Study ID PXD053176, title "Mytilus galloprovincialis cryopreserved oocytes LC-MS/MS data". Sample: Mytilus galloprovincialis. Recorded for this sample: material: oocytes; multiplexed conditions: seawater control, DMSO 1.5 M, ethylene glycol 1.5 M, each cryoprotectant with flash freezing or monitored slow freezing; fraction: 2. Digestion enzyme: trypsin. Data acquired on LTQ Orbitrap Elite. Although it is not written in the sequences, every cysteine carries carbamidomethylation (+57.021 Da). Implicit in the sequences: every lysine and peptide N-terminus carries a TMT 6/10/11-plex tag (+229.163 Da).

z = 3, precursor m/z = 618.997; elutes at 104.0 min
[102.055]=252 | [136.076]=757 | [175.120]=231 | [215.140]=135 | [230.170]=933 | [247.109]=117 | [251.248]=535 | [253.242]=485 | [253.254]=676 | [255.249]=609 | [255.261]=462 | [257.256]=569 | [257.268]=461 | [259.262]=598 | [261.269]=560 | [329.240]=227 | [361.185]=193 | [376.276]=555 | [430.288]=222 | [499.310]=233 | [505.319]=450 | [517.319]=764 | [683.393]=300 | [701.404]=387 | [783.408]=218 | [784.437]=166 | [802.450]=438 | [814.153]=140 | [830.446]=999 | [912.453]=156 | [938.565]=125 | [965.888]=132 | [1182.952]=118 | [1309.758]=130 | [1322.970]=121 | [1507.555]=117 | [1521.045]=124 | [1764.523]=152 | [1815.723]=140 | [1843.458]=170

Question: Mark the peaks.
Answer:
y1: 376.276
y2: 505.319
y4: 783.408
y5: 912.453
b1: 329.240
b2: 430.288
b3: 517.319
b5: 701.404
b6: 830.446
b3-18: 499.310
b5-18: 683.393
a6: 802.450
immonium E: 102.055
immonium Y: 136.076
intact tag: 230.170

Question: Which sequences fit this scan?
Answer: VTSPSEIEYDEK
Est. probability: 0.99